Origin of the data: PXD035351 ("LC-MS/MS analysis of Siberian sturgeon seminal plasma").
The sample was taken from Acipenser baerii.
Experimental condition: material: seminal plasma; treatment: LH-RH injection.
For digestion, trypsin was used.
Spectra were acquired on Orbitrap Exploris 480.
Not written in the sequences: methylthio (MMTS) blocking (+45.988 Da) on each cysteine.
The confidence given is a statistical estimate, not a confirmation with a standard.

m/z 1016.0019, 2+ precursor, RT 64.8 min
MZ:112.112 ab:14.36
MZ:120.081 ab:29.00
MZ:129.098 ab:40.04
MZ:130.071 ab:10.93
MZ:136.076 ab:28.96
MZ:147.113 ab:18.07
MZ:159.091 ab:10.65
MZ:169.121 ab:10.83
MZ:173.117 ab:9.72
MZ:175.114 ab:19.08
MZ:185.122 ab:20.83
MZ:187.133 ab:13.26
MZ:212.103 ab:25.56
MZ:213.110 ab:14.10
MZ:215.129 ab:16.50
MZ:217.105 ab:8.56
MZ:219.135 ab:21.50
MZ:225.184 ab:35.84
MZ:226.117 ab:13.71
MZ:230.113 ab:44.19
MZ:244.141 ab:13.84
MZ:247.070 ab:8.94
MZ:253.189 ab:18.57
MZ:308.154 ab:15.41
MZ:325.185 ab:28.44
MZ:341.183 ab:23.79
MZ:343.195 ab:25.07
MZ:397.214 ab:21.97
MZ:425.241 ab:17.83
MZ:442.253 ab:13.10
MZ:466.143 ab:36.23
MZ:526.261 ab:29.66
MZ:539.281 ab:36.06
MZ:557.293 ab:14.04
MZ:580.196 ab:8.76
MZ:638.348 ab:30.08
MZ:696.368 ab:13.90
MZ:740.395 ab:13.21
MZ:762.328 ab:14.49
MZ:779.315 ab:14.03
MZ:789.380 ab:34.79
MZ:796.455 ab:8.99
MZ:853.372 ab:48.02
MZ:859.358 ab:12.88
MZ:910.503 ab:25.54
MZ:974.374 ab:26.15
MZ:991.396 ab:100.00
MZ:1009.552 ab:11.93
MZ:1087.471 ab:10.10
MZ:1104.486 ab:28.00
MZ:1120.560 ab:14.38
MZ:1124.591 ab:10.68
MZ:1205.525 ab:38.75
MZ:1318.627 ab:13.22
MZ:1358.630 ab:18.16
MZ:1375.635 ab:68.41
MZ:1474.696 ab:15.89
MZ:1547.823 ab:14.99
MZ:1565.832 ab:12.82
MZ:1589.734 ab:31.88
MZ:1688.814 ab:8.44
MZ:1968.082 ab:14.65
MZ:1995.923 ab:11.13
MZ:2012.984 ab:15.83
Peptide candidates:
- QTLVN(+0.98)VGLTLPDKANPCSN (prob. 99%)
PTMs: deamidation on N5; Formula: C85H143N23O30S2; Error: +3.9 ppm; Cleavages seen: 12 of 18; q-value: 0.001; Protein match: Ig mu chain C region (EOD39_18403, A0A444V141); Protein positions: 227-245; Observed mass: 2029.989 Da
Peaks accounted for:
mz,ion
466.14,y4
580.20,y5 +N
779.32,y7 +KA
991.40,y9 +PD
1104.49,y10 +L
1205.53,y11 +T
1318.63,y12 +L
1375.64,y13 +G
1474.70,y14 +V
1589.73,y15 +N(+0.98)
1688.81,y16 +V
230.11,b2 +QT
343.20,b3 +L
557.29,b5 +VN(+0.98)
1565.83,b15
974.37,y9-17
1087.47,y10-17
1358.63,y13-17
212.10,b2-18
325.19,b3-18
425.24,b4-17
539.28,b5-18
638.35,b6-18
696.37,b7-17
910.50,b9-17
1547.82,b15-18
341.18,PDK internal
526.26,PDKAN internal